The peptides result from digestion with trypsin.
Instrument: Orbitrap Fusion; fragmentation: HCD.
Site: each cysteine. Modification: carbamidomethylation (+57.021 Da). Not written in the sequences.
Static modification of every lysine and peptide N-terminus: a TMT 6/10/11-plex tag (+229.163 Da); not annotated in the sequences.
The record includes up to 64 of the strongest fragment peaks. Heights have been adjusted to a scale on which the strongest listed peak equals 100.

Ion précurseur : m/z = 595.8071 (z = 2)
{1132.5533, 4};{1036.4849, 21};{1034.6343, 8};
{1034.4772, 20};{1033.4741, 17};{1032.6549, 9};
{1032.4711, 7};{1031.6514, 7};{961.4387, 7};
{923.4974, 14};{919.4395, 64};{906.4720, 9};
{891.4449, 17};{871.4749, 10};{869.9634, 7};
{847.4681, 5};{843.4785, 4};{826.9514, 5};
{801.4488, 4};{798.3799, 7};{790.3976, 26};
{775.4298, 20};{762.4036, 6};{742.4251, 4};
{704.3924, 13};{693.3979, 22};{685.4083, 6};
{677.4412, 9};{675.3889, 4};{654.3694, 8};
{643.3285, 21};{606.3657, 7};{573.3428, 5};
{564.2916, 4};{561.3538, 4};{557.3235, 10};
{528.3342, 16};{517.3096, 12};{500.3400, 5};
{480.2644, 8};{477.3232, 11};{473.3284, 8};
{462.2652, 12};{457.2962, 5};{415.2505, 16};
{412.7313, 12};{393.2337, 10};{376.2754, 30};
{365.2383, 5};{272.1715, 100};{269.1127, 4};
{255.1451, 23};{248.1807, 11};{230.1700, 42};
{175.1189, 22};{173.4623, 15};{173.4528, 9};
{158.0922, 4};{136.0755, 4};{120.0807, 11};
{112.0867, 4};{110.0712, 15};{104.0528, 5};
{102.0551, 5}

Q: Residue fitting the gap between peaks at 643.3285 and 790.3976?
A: Taking the difference yields 147.0691, in agreement with phenylalanine (F), residue mass 147.0684.

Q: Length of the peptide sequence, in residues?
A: It has 7 residues.

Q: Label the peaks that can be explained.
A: 175.12 y1; 272.17 y2; 798.38 y6; 393.23 b1; 480.26 b2; 643.33 b3; 790.40 b4; 919.44 b5; 158.09 y1-NH3; 255.15 y2-NH3; 365.24 a1; 762.40 a4; 891.44 a5; 102.06 imm. E; 112.09 imm. R-NH3; 120.08 imm. F; 136.08 imm. Y; 230.17 whole tag

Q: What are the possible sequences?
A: YSYFEPR (99%)

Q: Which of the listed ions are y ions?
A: y1, y2 and y6.

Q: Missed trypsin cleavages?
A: Count: 0.

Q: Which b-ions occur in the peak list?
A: b1, b2, b3, b4 and b5.